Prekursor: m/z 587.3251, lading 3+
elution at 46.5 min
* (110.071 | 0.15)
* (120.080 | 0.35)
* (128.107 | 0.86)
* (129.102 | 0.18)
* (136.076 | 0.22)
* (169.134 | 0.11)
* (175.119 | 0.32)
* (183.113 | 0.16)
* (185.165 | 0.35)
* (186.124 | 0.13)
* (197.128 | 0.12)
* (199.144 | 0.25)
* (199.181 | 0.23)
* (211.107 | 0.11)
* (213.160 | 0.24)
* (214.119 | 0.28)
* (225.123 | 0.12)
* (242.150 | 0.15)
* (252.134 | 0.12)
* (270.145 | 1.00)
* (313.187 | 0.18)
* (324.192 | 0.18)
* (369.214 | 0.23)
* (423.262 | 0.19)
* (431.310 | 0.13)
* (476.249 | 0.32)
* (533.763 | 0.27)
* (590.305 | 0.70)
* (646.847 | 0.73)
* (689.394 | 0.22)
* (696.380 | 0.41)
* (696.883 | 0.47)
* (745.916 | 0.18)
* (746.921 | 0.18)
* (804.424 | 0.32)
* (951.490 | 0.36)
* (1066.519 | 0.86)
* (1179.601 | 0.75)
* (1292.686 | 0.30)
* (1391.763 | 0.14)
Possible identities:
- (ac)-INVVILDFDEEKKR (70%)
Peak identities:
y1: 175.119
y3: 431.310
y5: 689.394
y6: 804.424
y7: 951.490
y7 2+: 476.249
y8: 1066.519
y8 2+: 533.763
y9: 1179.601
y9 2+: 590.305
y10: 1292.686
y10 2+: 646.847
y11: 1391.763
y11 2+: 696.380
y12 2+: 745.916
b2: 270.145
b3: 369.214
b2-H2O: 252.134
a1: 128.107
a2: 242.150
internal-VI-CO: 185.165
internal-NV-CO: 186.124
internal-VV: 199.144
internal-VI: 213.160
internal-NV: 214.119
internal-NVV: 313.187
F immonium: 120.080
y11 2+ M+1: 696.883

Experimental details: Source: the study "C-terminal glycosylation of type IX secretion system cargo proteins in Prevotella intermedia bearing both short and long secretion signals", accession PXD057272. organism=Prevotella intermedia ATCC 25611 = DSM 20706. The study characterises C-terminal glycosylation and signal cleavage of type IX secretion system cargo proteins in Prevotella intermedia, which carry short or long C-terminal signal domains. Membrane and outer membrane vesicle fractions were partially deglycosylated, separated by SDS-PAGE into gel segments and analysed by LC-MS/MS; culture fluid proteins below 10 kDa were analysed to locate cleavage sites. Sample conditions: strain: ATCC 25611; medium: brain-heart infusion and tryptic soy broth with hemin, vitamin K and cysteine; time: 24 h growth. Digestion enzyme: trypsin. Data were collected on Orbitrap Fusion Lumos.